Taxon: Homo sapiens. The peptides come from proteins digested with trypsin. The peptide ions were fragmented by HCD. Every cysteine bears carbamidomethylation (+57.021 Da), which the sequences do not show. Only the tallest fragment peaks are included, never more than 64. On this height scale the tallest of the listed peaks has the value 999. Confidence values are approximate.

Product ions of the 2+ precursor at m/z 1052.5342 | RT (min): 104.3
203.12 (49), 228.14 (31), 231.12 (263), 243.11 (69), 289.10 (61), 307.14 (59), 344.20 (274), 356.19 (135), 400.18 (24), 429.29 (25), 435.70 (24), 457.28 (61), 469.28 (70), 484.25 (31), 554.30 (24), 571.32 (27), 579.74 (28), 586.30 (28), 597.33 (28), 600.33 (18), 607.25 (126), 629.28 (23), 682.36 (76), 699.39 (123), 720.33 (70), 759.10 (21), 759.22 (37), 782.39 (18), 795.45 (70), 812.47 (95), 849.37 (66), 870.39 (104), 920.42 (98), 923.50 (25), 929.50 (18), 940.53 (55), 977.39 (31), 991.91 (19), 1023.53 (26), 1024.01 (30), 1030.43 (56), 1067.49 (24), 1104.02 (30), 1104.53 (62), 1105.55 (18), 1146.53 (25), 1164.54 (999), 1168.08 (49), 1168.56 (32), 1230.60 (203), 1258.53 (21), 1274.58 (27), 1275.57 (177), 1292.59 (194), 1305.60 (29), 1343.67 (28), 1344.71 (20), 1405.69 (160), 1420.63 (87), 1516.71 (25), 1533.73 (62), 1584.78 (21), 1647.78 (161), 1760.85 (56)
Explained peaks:
| m/z | ion |
|---|---|
| 607.25 | y5 |
| 720.33 | y6 |
| 849.37 | y7 |
| 920.42 | y8 |
| 1067.49 | y9 |
| 1164.54 | y10 |
| 1292.59 | y11 |
| 1405.69 | y12 |
| 1533.73 | y13 |
| 1647.78 | y14 |
| 1760.85 | y15 |
| 231.12 | b2 |
| 344.20 | b3 |
| 457.28 | b4 |
| 571.32 | b5 |
| 699.39 | b6 |
| 812.47 | b7 |
| 940.53 | b8 |
| 1146.53 | y10-18 |
| 1274.58 | y11-18 |
| 1275.57 | y11-17 |
| 1516.71 | y13-17 |
| 554.30 | b5-17 |
| 682.36 | b6-17 |
| 795.45 | b7-17 |
| 923.50 | b8-17 |
| 203.12 | a2 |
| 429.29 | a4 |
| 228.14 | int(IN) |
| 243.11 | int(NQ) |
| 356.19 | int(INQ) |
| 469.28 | int(IINQ) |
| 484.25 | int(NQLQ) |
Likeliest peptide: MVIINQLQPFAEICNDAK [0.99]
Elemental formula: C92H150N24O28S2; Theoretical neutral mass: 2103.0493 Da; Error: +2.2 ppm; Matched intensity: 75%; Cleavages seen: 12 of 17; Species: Homo sapiens; Precursor neutral mass: 2103.054 Da; Residues whose order the peaks leave open: M1-V2, C14-K18